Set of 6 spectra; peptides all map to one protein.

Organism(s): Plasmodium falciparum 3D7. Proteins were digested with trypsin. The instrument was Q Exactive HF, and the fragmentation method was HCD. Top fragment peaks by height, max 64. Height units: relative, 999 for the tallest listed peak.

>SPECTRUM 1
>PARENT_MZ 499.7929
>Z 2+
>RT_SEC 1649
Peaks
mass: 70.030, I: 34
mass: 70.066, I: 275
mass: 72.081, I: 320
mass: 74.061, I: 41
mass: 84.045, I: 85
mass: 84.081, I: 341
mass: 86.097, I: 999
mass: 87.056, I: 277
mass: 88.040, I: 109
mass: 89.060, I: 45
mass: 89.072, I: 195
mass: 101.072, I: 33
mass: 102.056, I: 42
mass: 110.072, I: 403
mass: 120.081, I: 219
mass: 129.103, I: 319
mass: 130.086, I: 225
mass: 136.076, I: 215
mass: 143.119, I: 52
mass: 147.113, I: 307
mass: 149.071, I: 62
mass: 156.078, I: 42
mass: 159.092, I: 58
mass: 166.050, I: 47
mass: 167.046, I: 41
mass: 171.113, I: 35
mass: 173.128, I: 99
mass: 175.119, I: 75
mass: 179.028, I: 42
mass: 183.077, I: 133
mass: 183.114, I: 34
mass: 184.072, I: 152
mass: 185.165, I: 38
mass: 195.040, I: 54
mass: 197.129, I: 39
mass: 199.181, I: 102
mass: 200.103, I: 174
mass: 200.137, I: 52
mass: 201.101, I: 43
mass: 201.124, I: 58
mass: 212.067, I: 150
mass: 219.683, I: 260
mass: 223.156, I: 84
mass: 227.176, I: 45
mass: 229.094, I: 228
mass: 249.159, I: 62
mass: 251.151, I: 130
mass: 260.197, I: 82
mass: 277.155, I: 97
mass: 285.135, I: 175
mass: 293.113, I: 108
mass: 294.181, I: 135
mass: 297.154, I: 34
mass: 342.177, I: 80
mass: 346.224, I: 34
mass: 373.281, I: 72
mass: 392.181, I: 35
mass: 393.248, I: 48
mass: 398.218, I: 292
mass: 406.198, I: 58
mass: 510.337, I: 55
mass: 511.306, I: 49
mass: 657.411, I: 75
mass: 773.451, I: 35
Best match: NNIFHLLK [99%]
Ions assigned: 84.08 [immonium K-NH3]; 86.10 [immonium L/I]; 87.06 [a1+]; 110.07 [immonium H]; 120.08 [immonium F]; 129.10 [y1-H2O+]; 130.09 [y1-NH3+]; 147.11 [y1+]; 201.10 [a2+]; 212.07 [b2-NH3+]; 229.09 [b2+]; 260.20 [y2+]; 342.18 [b3+]; 373.28 [y3+]; 398.22 [int IFH]; 510.34 [y4+]; 511.31 [int IFHL]; 657.41 [y5+]

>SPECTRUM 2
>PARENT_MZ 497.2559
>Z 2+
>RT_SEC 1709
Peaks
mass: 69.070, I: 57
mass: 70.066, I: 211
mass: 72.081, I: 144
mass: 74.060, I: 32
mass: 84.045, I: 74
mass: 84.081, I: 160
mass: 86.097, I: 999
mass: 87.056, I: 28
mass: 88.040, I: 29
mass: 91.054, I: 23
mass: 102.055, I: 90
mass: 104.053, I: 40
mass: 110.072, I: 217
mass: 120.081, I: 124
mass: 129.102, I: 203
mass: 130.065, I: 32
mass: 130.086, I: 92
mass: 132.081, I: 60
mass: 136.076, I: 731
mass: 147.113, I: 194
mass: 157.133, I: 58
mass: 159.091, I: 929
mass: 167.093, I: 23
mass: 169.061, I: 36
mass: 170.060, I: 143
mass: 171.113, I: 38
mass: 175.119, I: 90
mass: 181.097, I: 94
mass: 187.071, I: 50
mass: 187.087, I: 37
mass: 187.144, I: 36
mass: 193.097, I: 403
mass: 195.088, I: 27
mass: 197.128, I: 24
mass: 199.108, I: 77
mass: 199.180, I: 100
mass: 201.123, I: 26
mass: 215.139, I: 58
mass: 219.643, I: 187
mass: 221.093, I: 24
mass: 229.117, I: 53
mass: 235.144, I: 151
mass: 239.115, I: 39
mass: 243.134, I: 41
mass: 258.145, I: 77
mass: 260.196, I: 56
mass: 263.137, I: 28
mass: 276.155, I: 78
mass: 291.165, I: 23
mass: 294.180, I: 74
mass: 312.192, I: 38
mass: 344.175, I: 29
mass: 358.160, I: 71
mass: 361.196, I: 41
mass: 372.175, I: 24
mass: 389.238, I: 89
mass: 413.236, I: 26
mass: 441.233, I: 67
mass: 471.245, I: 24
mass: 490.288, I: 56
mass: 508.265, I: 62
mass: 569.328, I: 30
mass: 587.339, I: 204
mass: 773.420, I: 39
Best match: GYWPTLEK [99%]
Ions assigned: 70.07 [immonium P]; 74.06 [immonium T]; 84.05 [immonium E-H2O]; 84.08 [immonium K-NH3]; 86.10 [immonium L/I]; 102.06 [immonium E]; 129.10 [y1-H2O+]; 130.09 [y1-NH3+]; 136.08 [immonium Y]; 147.11 [y1+]; 159.09 [immonium W]; 171.11 [int PT-CO]; 181.10 [int PT-H2O]; 187.14 [int TL-CO]; 193.10 [a2+]; 197.13 [int TL-H2O]; 199.11 [int PT]; 215.14 [int TL]; 221.09 [b2+]; 243.13 [int LE]; 258.15 [y2-H2O+]; 276.16 [y2+]; 294.18 [int PTL-H2O]; 312.19 [int PTL]; 389.24 [y3+]; 441.23 [int PTLE]; 490.29 [y4+]; 569.33 [y5-H2O+]; 587.34 [y5+]; 773.42 [y6+]

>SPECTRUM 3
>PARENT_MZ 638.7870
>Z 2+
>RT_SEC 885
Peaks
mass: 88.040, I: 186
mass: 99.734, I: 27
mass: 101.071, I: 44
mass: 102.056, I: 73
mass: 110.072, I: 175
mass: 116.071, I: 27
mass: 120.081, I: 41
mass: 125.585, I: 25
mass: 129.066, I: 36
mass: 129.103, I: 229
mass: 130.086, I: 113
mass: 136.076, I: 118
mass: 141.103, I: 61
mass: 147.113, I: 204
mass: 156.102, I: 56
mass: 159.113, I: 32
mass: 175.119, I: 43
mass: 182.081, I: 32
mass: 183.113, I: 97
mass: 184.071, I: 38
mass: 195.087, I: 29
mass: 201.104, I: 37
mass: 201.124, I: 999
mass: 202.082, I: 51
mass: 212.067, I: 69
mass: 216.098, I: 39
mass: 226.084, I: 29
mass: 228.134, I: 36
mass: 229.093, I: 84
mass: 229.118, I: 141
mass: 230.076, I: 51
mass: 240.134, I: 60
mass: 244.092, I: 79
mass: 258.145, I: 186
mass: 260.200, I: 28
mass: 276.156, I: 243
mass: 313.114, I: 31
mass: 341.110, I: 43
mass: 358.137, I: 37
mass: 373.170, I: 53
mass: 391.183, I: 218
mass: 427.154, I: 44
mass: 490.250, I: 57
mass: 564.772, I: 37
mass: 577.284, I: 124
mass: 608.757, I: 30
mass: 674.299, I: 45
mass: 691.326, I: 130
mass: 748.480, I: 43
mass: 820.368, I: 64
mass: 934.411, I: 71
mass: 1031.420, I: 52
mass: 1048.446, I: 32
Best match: DLNNENSVDEK [99%]
Ions assigned: 88.04 [a1+]; 102.06 [immonium E]; 129.10 [y1-H2O+]; 130.09 [y1-NH3+]; 147.11 [y1+]; 184.07 [int NS-H2O]; 201.12 [a2+]; 202.08 [int NS]; 216.10 [int NE-CO]; 226.08 [int NE-H2O]; 228.13 [int LN]; 229.09 [int NN]; 229.12 [b2+]; 244.09 [int NE]; 258.15 [y2-H2O+]; 276.16 [y2+]; 358.14 [int NNE]; 373.17 [y3-H2O+]; 391.18 [y3+]; 490.25 [y4+]; 577.28 [y5+]; 674.30 [y6-NH3+]; 691.33 [y6+]; 820.37 [y7+]; 934.41 [y8+]; 1031.42 [y9-NH3+]; 1048.45 [y9+]

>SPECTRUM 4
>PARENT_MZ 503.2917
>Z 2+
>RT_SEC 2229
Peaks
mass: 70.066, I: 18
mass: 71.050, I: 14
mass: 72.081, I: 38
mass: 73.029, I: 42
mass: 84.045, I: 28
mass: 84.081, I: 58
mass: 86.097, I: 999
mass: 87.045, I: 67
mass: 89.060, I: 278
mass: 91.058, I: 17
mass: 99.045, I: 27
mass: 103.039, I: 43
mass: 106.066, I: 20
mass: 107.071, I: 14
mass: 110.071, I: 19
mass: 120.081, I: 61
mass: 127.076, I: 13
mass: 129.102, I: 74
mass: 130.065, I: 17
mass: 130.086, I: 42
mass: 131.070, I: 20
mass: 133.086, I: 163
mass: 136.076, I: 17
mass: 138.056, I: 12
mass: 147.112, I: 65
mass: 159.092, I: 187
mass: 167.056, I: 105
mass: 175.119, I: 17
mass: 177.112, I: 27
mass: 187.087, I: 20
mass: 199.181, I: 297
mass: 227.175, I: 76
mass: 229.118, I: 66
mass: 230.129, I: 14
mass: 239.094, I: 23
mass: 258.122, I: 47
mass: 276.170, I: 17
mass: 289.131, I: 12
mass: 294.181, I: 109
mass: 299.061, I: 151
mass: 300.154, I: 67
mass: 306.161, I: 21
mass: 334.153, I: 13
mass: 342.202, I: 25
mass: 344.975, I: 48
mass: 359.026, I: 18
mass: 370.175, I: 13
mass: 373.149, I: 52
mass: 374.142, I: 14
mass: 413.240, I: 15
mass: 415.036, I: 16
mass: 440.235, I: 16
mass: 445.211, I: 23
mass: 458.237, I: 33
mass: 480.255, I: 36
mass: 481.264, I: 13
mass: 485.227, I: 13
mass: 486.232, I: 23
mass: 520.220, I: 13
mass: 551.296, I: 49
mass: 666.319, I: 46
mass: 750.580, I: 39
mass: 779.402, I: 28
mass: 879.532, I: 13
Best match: ILIDAWFK [99%]
Ions assigned: 84.08 [immonium K-NH3]; 86.10 [immonium L/I]; 120.08 [immonium F]; 129.10 [y1-H2O+]; 130.09 [y1-NH3+]; 147.11 [y1+]; 159.09 [immonium W]; 199.18 [a2+]; 227.18 [b2+]; 229.12 [int ID]; 230.13 [int AW-CO]; 258.12 [int AW]; 276.17 [y2-H2O+]; 294.18 [y2+]; 300.15 [int IDA]; 306.16 [int WF-CO]; 334.15 [int WF]; 342.20 [int LID]; 373.15 [int DAW]; 413.24 [int LIDA]; 480.26 [y3+]; 486.23 [int IDAW]; 520.22 [int DAWF]; 551.30 [y4+]; 666.32 [y5+]; 779.40 [y6+]

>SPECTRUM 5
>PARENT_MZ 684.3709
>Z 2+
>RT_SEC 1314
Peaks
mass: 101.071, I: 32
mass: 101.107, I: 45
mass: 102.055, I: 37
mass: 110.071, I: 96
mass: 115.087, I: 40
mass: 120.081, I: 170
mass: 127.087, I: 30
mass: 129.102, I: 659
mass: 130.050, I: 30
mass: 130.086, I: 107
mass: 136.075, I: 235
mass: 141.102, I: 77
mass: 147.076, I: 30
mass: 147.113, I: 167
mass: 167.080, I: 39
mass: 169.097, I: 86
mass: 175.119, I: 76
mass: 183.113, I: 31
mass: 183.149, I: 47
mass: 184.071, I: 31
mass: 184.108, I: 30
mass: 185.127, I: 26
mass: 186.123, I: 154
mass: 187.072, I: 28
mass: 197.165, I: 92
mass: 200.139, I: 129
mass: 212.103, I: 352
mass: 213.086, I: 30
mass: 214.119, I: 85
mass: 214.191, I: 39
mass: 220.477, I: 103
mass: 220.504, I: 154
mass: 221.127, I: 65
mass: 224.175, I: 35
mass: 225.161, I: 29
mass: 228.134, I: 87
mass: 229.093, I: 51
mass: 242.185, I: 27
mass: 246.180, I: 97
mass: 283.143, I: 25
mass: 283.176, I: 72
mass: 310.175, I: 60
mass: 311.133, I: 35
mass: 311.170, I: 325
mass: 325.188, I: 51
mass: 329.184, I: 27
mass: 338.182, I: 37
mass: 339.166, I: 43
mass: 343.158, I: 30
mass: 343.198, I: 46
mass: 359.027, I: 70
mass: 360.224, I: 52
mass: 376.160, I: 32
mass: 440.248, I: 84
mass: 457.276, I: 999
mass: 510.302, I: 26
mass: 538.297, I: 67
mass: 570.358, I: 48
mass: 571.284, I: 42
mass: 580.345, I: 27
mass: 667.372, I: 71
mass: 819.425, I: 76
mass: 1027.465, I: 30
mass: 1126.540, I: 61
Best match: KIVENVNNFYK [99%]
Ions assigned: 101.11 [a1+]; 102.06 [immonium E]; 120.08 [immonium F]; 129.10 [y1-H2O+]; 130.09 [y1-NH3+]; 136.08 [immonium Y]; 147.11 [y1+]; 214.19 [a2+]; 224.18 [b2-H2O+]; 225.16 [b2-NH3+]; 242.19 [b2+]; 310.18 [y2+]; 571.28 [y4+]; 1027.47 [y8+]; 1126.54 [y9+]

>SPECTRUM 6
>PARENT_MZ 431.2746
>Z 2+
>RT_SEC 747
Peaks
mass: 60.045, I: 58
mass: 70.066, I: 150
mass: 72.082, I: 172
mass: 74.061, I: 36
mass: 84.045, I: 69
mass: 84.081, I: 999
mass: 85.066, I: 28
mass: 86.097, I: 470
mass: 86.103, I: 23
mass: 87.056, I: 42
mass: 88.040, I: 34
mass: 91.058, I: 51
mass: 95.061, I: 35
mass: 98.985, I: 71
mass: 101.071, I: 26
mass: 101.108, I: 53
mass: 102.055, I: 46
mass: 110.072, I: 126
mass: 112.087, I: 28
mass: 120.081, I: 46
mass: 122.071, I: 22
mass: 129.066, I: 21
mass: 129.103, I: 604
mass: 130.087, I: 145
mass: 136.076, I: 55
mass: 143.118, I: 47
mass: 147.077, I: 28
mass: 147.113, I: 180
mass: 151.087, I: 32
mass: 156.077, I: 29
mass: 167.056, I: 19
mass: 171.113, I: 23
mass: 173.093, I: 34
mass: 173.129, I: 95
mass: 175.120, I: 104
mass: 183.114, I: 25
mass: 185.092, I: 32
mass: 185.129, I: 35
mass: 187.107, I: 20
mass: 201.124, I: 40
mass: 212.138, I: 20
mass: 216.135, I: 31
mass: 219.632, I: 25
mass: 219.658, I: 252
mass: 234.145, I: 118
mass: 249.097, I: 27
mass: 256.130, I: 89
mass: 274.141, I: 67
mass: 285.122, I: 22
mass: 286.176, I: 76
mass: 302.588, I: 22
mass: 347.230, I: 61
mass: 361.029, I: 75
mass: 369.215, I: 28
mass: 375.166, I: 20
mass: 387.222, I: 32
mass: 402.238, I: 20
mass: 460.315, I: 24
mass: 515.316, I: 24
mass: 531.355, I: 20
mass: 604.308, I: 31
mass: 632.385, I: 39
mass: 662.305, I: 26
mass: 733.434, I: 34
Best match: KTTALLSK [99%]
Ions assigned: 60.05 [immonium S]; 74.06 [immonium T]; 84.08 [immonium K-NH3]; 86.10 [immonium L/I]; 101.11 [a1+]; 129.10 [y1-H2O+]; 130.09 [y1-NH3+]; 147.11 [y1+]; 212.14 [b2-H2O+]; 216.14 [y2-H2O+]; 234.15 [y2+]; 256.13 [int TTA-H2O]; 274.14 [int TTA]; 286.18 [int TAL]; 347.23 [y3+]; 387.22 [int TTAL]; 402.24 [b4+]; 460.32 [y4+]; 515.32 [b5+]; 531.36 [y5+]; 733.43 [y7+]

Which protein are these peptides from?
Cullin-1, putative (PF3D7_0811000, Q8IAU5).

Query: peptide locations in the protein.
ILIDAWFK (98-105), KIVENVNNFYK (202-212), NNIFHLLK (276-283), DLNNENSVDEK (456-466), GYWPTLEK (608-615), KTTALLSK (746-753).

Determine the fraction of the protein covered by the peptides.
7% of the sequence (54 out of 829 residues).